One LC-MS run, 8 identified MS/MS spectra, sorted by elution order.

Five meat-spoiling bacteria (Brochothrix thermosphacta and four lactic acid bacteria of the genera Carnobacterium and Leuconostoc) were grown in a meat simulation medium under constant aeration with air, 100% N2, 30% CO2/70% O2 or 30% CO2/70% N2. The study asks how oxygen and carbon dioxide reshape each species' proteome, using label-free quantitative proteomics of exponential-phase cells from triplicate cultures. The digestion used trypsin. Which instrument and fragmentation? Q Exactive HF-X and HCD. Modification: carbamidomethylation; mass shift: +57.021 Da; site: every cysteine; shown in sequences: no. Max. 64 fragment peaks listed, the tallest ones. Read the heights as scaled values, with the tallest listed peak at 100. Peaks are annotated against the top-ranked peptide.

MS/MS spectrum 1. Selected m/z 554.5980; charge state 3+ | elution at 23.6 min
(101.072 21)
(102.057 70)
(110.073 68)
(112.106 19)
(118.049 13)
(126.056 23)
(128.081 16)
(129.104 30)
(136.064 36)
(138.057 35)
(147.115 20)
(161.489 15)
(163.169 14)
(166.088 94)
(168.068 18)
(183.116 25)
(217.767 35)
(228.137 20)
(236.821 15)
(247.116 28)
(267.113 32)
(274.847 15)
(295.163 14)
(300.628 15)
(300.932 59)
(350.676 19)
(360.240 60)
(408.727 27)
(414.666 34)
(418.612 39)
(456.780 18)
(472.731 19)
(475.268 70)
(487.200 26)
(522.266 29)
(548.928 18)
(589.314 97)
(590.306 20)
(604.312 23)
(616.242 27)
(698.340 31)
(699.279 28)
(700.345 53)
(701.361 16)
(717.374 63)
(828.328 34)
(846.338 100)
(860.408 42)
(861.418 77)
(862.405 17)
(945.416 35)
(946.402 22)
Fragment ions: 147.12 = y1 +K, 360.24 = y3 +GR, 475.27 = y4 +N[Deamidated], 589.31 = y5 +N, 295.16 = y5^2, 717.37 = y6 +Q, 408.73 = y7^2 +V, 698.34 = y12^2, 267.11 = b2 +HE, 487.20 = b4 +GY, 616.24 = b5 +E, 846.34 = b7 +TE, 945.42 = b8 +V, 129.10 = y1-18, 700.35 = y6-17, 350.68 = y6-17^2, 699.28 = b6-18, 828.33 = b7-18, 414.67 = b7-18^2, 228.14 = VQ internal, 101.07 = imm Q, 102.06 = imm E, 110.07 = imm H
Call: HEGYETEVQNN[Deamidated]GRK
Confidence in the match: 0.99
Calculated monoisotopic mass: 1660.7441 Da | Error: +16.9 ppm | Observed mass: 1660.772 Da

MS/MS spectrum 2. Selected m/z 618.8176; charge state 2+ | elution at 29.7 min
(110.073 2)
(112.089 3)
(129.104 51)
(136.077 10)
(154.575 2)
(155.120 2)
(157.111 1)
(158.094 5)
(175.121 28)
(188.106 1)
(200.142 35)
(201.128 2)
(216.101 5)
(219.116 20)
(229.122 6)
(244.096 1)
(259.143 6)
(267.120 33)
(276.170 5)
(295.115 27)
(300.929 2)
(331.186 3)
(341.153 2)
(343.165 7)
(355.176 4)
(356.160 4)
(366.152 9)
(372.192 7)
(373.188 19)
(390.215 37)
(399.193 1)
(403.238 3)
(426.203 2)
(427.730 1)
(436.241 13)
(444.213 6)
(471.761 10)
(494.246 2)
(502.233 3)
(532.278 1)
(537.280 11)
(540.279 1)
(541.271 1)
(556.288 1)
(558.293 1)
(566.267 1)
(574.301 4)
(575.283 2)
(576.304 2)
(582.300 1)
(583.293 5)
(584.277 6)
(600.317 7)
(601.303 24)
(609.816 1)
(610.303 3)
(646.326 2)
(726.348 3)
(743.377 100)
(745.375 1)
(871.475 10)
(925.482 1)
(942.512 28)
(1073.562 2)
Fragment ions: 175.12 = y1 +R, 403.24 = y3 +VE, 532.28 = y4 +E, 646.33 = y5 +N, 743.38 = y6 +P, 372.19 = y6^2, 871.48 = y7 +K, 436.24 = y7^2, 942.51 = y8 +A, 471.76 = y8^2, 1073.56 = y9 +M, 537.28 = y9^2, 295.12 = b2 +YM, 366.15 = b3 +A, 494.25 = b4 +K, 157.11 = y1-18, 158.09 = y1-17, 726.35 = y6-17, 427.73 = y7-17^2, 925.48 = y8-17, 267.12 = a2, 610.30 = precursor-17^2, 200.14 = AK internal, 216.10 = NE-28 internal, 229.12 = EV internal, 244.10 = NE internal, 331.19 = MAK internal, 343.17 = NEV internal, 112.09 = imm R-17, 136.08 = imm Y
Call: YMAKPNEVER
Confidence in the match: 0.99
Calculated monoisotopic mass: 1235.5969 Da | Error: +19.2 ppm | Observed mass: 1235.621 Da

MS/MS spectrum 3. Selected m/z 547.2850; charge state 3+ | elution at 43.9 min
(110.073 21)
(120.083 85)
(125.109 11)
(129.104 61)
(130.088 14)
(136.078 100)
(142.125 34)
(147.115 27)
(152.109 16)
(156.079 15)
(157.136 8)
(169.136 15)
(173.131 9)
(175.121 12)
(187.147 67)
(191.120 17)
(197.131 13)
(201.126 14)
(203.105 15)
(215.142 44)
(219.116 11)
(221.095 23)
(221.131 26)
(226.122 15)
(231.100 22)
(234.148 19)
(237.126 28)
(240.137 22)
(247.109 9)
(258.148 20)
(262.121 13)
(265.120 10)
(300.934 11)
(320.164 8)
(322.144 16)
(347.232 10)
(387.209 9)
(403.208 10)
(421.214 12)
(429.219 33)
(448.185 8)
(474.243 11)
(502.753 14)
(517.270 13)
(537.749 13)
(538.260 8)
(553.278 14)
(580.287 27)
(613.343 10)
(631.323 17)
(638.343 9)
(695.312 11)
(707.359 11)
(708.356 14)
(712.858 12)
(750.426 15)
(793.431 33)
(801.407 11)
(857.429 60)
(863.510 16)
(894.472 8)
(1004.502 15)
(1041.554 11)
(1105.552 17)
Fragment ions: 147.12 = y1 +K, 234.15 = y2 +S, 347.23 = y3 +I, 613.34 = y5 +HE, 857.43 = y7 +PM[Oxidation], 429.22 = y7^2, 1004.50 = y8 +F, 502.75 = y8^2, 1105.55 = y9 +T, 553.28 = y9^2, 631.32 = y11^2 +GV, 712.86 = y12^2 +Y, 215.14 = b2 +LT, 129.10 = y1-18, 130.09 = y1-17, 793.43 = y7-64, 1041.55 = y9-64, 197.13 = b2-18, 187.15 = a2, 173.13 = VT-28 internal, 201.13 = VT internal, 221.10 = YG internal, 237.13 = TY-28 internal, 240.14 = GVT-18 internal, 247.11 = TY-18 internal, 258.15 = GVT internal, 265.12 = TY internal, 320.16 = YGV internal, 322.14 = TYG internal, 421.21 = TYGV internal, 110.07 = imm H, 120.08 = imm F, 136.08 = imm Y
Call: LTYGVTFPM[Oxidation]HEISK selected as M+1
Confidence in the match: 0.98
Calculated monoisotopic mass: 1637.8123 Da | Observed mass: 1638.833 Da (M+1 peak)

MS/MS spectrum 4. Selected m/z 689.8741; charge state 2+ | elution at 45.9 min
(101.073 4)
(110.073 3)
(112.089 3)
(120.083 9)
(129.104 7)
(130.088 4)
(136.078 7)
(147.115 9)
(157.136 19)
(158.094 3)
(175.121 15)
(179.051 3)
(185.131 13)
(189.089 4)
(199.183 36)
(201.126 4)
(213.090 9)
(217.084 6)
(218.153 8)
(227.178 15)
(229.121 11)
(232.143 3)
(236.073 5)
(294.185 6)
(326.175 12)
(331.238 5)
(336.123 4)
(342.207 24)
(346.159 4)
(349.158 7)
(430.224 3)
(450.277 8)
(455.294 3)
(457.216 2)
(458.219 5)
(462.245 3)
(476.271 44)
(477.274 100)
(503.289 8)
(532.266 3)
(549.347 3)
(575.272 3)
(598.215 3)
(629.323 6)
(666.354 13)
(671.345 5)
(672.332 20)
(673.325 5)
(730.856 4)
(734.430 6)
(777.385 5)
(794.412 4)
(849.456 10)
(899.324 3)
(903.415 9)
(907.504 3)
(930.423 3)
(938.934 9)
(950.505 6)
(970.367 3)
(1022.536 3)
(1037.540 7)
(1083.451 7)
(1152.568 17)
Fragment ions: 147.12 = y1 +K, 294.19 = y2 +F, 450.28 = y4 +GV, 549.35 = y5 +V, 734.43 = y7 +GQ, 849.46 = y8 +N[Deamidated], 950.51 = y9 +T, 1037.54 = y10 +S, 1152.57 = y11 +D, 227.18 = b2 +IL, 342.21 = b3 +D, 129.10 = y1-18, 130.09 = y1-17, 199.18 = a2, 101.07 = imm Q, 120.08 = imm F
Call: ILDSTN[Deamidated]GQVGVFK
Confidence in the match: 0.99
Calculated monoisotopic mass: 1377.7140 Da | Error: +14.2 ppm | Observed mass: 1377.734 Da

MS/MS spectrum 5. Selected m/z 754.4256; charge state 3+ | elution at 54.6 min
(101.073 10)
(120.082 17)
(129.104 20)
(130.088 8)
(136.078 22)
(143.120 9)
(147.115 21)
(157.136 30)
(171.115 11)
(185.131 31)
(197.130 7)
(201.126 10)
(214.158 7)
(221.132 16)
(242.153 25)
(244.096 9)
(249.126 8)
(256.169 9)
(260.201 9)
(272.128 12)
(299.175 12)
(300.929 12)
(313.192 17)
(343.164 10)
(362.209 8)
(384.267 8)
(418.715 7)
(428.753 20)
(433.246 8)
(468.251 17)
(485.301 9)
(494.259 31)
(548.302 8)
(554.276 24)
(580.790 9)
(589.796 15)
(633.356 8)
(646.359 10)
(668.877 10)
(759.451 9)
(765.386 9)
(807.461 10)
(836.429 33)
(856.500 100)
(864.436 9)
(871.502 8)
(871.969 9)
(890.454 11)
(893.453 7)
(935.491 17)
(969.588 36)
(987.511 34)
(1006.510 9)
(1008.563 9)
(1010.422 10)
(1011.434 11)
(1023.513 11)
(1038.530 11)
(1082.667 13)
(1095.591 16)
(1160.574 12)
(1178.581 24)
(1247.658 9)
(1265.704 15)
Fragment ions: 147.12 = y1 +K, 362.21 = y3 +SQ, 433.25 = y4 +A, 646.36 = y6 +NV, 759.45 = y7 +L, 856.50 = y8 +P, 428.75 = y8^2, 969.59 = y9 +L, 485.30 = y9^2, 1082.67 = y10 +I, 765.39 = b7, 836.43 = b8 +A, 418.72 = b8^2, 935.49 = b9 +V, 468.25 = b9^2, 554.28 = b11^2 +GD, 1178.58 = b12 +A, 589.80 = b12^2, 129.10 = y1-18, 130.09 = y1-17, 1160.57 = b12-18, 580.79 = b12-18^2, 143.12 = AV-28 internal, 157.14 = AI-28 internal, 171.12 = AV internal, 185.13 = AI internal, 244.10 = GDA internal, 272.13 = VGD internal, 343.16 = AVGD internal, 101.07 = imm Q, 136.08 = imm Y
Call: TSAKDVYAVGDAILPLNVASQK selected as M+1
Confidence in the match: 0.99
Calculated monoisotopic mass: 2259.2111 Da | Observed mass: 2260.255 Da (M+1 peak)

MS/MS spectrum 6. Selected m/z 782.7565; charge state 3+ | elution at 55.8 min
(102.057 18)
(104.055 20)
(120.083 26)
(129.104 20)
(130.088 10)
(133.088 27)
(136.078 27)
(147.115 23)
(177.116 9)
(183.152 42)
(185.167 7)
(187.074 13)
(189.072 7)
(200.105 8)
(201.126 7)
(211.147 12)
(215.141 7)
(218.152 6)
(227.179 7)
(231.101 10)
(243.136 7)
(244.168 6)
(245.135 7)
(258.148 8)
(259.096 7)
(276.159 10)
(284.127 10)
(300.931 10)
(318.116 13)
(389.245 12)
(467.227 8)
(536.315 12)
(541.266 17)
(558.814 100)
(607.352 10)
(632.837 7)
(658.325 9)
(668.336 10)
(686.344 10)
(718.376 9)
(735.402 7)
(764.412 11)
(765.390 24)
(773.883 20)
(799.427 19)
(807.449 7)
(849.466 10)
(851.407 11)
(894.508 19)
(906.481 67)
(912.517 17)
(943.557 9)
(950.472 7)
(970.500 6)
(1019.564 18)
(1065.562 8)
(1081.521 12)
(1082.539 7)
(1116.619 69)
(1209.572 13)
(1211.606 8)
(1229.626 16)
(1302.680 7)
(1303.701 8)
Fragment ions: 147.12 = y1 +K, 276.16 = y2 +E, 389.25 = y3 +L, 536.32 = y4 +F, 607.35 = y5 +A, 849.47 = y7 +NQ, 906.48 = y8 +G, 1019.56 = y9 +I, 1116.62 = y10 +P, 558.81 = y10^2, 1302.68 = y12 +GE, 259.10 = b2 +EE, 686.34 = b6, 799.43 = b7 +I, 912.52 = b8 +I, 1229.63 = b11 +MGE, 129.10 = y1-18, 130.09 = y1-17, 258.15 = y2-18, 765.39 = y14-17^2, 668.34 = b6-18, 894.51 = b8-18, 1211.61 = b11-18, 970.50 = b18-17^2, 102.06 = a1, 231.10 = a2, 183.15 = PI-28 internal, 187.07 = AD internal, 189.07 = MG internal, 200.11 = QA internal, 211.15 = PI internal, 215.14 = LE-28 internal, 227.18 = LI internal, 243.14 = LE internal, 245.14 = IM internal, 284.13 = GEP internal, 318.12 = MGE internal, 104.06 = imm M, 120.08 = imm F
Call: EEADKLIIMGEPIGNQAFLEK selected as M+1
Confidence in the match: 0.99
Calculated monoisotopic mass: 2344.1984 Da | Observed mass: 2345.248 Da (M+1 peak)

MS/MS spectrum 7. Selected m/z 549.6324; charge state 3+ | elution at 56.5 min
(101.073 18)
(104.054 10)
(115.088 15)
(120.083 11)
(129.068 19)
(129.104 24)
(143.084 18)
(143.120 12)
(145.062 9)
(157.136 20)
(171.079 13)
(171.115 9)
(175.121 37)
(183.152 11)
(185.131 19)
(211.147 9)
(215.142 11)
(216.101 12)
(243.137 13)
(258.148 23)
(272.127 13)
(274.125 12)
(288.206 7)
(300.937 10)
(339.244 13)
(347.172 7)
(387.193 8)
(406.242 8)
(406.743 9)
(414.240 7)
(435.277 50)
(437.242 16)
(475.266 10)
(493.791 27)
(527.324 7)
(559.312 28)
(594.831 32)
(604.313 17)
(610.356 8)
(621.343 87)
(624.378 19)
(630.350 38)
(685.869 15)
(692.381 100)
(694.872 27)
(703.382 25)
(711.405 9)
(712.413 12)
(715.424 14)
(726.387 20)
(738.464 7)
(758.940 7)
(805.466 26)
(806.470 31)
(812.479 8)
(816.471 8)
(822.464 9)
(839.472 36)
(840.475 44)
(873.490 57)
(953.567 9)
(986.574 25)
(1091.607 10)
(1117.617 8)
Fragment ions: 175.12 = y1 +R, 347.17 = y3 +GD, 475.27 = y4 +K, 604.31 = y5 +E, 703.38 = y6 +V, 816.47 = y7 +L, 873.49 = y8 +G, 986.57 = y9 +L, 493.79 = y9^2, 1117.62 = y10 +M, 559.31 = y10^2, 594.83 = y11^2 +A, 630.35 = y12^2 +A, 694.87 = y13^2 +E, 145.06 = b2 +SG, 258.15 = b3 +L, 387.19 = b4 +E, 621.34 = y12-18^2, 685.87 = y13-18^2, 115.09 = AA-28 internal, 143.08 = AA internal, 143.12 = GL-28 internal, 171.12 = GL internal, 215.14 = LE-28 internal, 243.14 = LE internal, 272.13 = EAA internal, 274.13 = AAM internal, 414.24 = VEKG internal, 104.05 = imm M
Call: SGLEAAMLGLVEKGDR selected as M+1
Confidence in the match: 0.99
Calculated monoisotopic mass: 1644.8505 Da | Observed mass: 1645.875 Da (M+1 peak)

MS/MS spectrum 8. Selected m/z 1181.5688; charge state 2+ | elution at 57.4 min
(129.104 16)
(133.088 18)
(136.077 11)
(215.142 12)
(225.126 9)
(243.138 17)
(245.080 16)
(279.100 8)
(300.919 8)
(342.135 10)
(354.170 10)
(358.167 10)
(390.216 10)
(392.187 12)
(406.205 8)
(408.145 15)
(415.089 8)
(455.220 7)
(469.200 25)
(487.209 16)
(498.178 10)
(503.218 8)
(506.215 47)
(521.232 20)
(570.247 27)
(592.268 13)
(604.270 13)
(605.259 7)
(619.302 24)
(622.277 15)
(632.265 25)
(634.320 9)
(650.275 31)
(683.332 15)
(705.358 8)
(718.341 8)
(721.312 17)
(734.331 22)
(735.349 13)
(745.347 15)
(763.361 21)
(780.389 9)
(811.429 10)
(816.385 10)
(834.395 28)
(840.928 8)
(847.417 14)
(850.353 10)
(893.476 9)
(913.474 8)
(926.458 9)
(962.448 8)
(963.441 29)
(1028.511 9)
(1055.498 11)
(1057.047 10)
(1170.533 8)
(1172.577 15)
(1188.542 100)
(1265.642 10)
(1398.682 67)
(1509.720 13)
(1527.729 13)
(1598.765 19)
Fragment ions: 506.22 = y4, 619.30 = y5 +I, 734.33 = y6 +D, 847.42 = y7 +I, 962.45 = y8 +D, 1188.54 = y10 +PE, 1398.68 = y12 +PI, 1527.73 = y13 +E, 1598.77 = y14 +A, 243.14 = b2 +EL, 487.21 = b4 +ED, 650.28 = b5 +Y, 763.36 = b6 +L, 834.40 = b7 +A, 963.44 = b8 +E, 245.08 = y2-18, 1170.53 = y10-18, 1509.72 = y13-18, 225.13 = b2-18, 354.17 = b3-18, 469.20 = b4-18, 632.27 = b5-18, 745.35 = b6-18, 816.39 = b7-18, 215.14 = a2, 622.28 = a5, 279.10 = DY internal, 342.14 = PED internal, 358.17 = LED internal, 392.19 = DYL internal, 408.15 = EDY internal, 455.22 = IPED internal, 521.23 = LEDY internal, 570.25 = PEDID internal, 683.33 = PEDIDI internal, 136.08 = imm Y
Call: ELEDYLAEPIPEDIDIKDED selected as M+1
Confidence in the match: 0.99
Calculated monoisotopic mass: 2360.0795 Da | Observed mass: 2361.123 Da (M+1 peak)